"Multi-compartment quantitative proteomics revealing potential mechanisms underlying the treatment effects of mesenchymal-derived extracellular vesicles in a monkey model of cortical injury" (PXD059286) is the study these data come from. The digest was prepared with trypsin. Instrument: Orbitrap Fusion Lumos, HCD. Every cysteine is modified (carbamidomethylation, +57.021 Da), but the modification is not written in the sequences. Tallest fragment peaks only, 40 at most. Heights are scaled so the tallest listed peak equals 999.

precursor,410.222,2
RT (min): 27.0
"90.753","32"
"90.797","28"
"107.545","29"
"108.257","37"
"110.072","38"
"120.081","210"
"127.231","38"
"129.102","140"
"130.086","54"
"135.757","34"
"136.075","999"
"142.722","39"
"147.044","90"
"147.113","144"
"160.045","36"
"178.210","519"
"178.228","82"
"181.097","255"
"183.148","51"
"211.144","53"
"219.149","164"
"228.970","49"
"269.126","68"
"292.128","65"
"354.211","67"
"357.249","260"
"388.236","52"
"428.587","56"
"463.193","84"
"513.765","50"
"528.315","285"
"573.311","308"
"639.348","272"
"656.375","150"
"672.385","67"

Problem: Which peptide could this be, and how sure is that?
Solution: YQGNPLK, fairly confident

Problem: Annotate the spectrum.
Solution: y1-H2O (129.102); y1-NH3 (130.086); Y immonium (136.075); y1 (147.113); int PL-CO (183.148); int PL (211.144); int GNP (269.126); b2 (292.128); y3 (357.249); b4 (463.193); y5 (528.315); y6-NH3 (639.348); y6 (656.375)